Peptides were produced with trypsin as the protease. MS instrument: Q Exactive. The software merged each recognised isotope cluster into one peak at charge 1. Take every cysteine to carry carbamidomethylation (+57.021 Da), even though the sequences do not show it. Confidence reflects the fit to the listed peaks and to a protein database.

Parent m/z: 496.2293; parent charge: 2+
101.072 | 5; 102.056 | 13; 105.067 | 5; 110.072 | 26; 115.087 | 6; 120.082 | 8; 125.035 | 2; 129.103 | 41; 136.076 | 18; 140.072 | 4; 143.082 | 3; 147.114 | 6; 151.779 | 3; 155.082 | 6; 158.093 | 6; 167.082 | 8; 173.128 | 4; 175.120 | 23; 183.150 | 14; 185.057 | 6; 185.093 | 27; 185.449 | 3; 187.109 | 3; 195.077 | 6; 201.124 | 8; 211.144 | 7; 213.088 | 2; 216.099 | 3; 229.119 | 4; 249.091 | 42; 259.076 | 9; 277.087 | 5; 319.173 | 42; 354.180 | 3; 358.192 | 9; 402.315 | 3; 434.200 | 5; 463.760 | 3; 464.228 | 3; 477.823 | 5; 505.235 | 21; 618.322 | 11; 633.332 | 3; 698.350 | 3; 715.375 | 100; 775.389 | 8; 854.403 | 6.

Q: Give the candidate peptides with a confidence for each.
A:
1. M(+15.99)EPLADGSR (almost certain, 99%)

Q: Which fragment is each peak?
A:
ion	m/z
y1	175.120
y3	319.173
y4	434.200
y5	505.235
y6	618.322
y7	715.375
y7^2	358.192
b2	277.087
y1-17	158.093
y7-17	698.350
b2-64	213.088
b2-18	259.076
a2	249.091
precursor-64^2	464.228
int(PL-28)	183.150
int(PL)	211.144
E immonium	102.056

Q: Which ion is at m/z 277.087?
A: m/z 277.087 corresponds to b2, i.e. the first 2 residues (ME), charge 1+.

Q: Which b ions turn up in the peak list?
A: b2.